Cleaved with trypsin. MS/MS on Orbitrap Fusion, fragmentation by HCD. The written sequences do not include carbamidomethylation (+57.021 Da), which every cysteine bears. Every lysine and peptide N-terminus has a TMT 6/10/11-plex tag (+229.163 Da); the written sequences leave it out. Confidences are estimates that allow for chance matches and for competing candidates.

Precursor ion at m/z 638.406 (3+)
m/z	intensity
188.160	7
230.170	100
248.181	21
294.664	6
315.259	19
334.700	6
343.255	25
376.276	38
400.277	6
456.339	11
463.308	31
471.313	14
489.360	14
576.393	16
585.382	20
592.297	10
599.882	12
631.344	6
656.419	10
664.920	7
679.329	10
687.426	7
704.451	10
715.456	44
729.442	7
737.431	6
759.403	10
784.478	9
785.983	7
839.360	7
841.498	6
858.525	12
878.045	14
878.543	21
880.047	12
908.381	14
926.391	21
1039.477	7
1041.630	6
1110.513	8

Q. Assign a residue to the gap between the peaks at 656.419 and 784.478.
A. The gap amounts to 128.059; the matching residue is glutamine (Q) at residue mass 128.059.

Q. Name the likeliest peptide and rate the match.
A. LLEAQGKPELK, probability 0.99

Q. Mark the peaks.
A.
- tag ion, 230.170
- a1, 315.259
- b1, 343.255
- y1, 376.276
- b2, 456.339
- y2, 489.360
- b3, 585.382
- b7(2+), 599.882
- b4, 656.419
- y8(2+), 664.920
- y4, 715.456
- y9(2+), 729.442
- b5, 784.478
- y10(2+), 785.983
- b6, 841.498
Apparently also in the isolation window: TTCSCSLAVQLSK (3+, m/z 638.35): y2 463.308, y3 576.393, b3 592.297, b4 679.329, y4 704.451, b5 839.360, b6 926.391, b7 1039.477, b8 1110.513